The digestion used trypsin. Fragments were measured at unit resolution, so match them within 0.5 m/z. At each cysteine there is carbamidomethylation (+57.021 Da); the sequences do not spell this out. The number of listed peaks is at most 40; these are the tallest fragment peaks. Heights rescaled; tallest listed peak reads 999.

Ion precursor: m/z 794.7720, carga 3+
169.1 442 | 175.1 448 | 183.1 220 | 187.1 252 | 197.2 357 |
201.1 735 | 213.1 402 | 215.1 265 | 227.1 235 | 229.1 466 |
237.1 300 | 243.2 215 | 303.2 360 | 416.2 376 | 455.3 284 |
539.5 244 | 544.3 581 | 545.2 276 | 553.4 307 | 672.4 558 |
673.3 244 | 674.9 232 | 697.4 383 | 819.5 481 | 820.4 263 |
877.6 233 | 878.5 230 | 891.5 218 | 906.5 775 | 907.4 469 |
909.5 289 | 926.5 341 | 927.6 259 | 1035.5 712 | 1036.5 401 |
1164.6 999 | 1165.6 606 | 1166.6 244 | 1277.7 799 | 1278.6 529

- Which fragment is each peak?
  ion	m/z
y9+	1164.6
y10+	1277.7
y7+	906.5
a2+	201.1
y8+	1035.5
y9+ isotope	1165.6
y4+	544.3
y5+	672.4
y10+ isotope	1278.6
y6+	819.5
y7+ isotope	907.4
b2+	229.1
y1+	175.1
y8+ isotope	1036.5
b6+	697.4
y3+	416.2
y2+	303.2
b10++	553.4
b8+	909.5
b8++	455.3
y4+ isotope	545.2
y6+ isotope	820.4
y5+ isotope	673.3
b12++	674.9
b8-H2O+	891.5

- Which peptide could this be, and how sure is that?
  EVLKKVPDPVLEESFQQLQR
How sure: very high